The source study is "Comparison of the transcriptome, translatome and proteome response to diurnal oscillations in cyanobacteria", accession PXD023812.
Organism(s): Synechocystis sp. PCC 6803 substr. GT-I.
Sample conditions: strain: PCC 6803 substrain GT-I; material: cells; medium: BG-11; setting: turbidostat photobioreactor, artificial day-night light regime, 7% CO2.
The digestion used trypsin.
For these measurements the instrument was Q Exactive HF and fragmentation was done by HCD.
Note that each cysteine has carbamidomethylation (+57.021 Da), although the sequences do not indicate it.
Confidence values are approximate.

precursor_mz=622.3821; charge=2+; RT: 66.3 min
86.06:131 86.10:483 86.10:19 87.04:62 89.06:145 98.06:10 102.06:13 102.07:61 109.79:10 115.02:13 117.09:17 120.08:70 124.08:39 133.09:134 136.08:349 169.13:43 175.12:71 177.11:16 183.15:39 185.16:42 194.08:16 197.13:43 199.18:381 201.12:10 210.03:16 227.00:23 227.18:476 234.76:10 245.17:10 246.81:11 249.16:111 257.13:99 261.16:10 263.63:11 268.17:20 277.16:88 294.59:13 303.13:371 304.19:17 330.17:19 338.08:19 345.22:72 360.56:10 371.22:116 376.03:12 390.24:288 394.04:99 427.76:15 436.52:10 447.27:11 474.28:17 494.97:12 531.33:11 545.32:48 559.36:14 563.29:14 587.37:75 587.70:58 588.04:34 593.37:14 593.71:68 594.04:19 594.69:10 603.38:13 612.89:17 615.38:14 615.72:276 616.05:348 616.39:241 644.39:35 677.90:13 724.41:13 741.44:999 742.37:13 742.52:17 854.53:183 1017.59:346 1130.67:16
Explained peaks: [(741.44, "y6"), (86.10, "Imm-L/I"), (227.18, "b2"), (199.18, "a2"), (136.08, "Imm-Y"), (1017.59, "y8"), (390.24, "b3"), (854.53, "y7"), (371.22, "y6^2"), (249.16, "int LY-CO"), (277.16, "int LY"), (175.12, "y1"), (545.32, "y4"), (197.13, "int PV"), (169.13, "int PV-CO"), (644.39, "y5"), (268.17, "int PVA"), (474.28, "y3"), (1130.67, "y9"), (427.76, "y7^2"), (724.41, "y6-NH3")]
Sequence: LLYLPVAWLR - 99%
Elemental formula: C63H98N14O12; Theoretical neutral mass: 1242.7489 Da; Precursor error: +0.6 ppm; Cleavages seen: 8 of 9; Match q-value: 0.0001; Species: Synechocystis sp.; Residues the ladder does not order: W8-L9